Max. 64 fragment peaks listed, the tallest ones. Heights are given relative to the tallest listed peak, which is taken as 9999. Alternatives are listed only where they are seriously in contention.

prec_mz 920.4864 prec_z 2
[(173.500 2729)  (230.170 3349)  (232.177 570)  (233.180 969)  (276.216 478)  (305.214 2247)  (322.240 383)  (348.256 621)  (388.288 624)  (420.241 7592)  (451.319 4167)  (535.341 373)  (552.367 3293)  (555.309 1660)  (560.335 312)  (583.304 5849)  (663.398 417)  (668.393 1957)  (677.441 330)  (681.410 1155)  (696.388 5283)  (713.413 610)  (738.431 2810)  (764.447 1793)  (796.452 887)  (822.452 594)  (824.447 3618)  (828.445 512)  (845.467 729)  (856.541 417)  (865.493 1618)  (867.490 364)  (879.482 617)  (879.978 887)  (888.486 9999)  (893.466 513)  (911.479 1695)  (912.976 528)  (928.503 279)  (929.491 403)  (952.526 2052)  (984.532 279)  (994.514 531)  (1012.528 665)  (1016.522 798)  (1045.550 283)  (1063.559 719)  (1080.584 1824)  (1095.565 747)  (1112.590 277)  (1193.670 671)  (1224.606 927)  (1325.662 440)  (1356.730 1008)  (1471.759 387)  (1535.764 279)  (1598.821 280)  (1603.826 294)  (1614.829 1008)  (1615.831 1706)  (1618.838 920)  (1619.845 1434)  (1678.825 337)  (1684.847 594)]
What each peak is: 451.319 (y1 +K[+304.2071]), 552.367 (y2 +T), 681.410 (y3 +E), 828.445 (y4 +M[+15.9949]), 929.491 (y5 +T), 1016.522 (y6 +S), 420.241 (b1 +[+304.2071]-D), 583.304 (b2 +Y), 696.388 (b3 +I), 824.447 (b4 +Q), 911.479 (b5 +S), 1012.528 (b6 +T), 535.341 (y2-NH3), 663.398 (y3-H2O), 764.447 (y4-CH4SO), 865.493 (y5-CH4SO), 952.526 (y6-CH4SO), 1080.584 (y7-CH4SO), 1193.670 (y8-CH4SO), 1356.730 (y9-CH4SO), 893.466 (b5-H2O), 994.514 (b6-H2O), 1095.565 (b7-CH4SO), 1224.606 (b8-CH4SO), 1325.662 (b9-CH4SO), 555.309 (a2), 668.393 (a3), 796.452 (a4), 984.532 (a6), 888.486 (p-CH4SO++), 305.214 (whole tag)
Best candidate: [+304.2071]-DYIQSTM[+15.9949]ETK[+304.2071]
Confidence in the match: 99%
Modified residues: a TMTpro tag on the N-terminus, oxidation on M7 and a TMTpro tag on K10 | Error: +0.1 ppm | Matched intensity: 71% | Order not fixed by the main ion series: none

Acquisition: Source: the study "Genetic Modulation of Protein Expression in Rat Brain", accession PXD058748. Sample: Rattus norvegicus. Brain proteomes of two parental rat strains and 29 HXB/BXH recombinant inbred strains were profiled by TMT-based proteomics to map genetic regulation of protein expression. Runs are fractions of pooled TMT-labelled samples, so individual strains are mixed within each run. The sample: material: whole brain. Enzyme used for proteolysis: trypsin. The peptide ions were fragmented by HCD; the mass spectrometer was Orbitrap Fusion.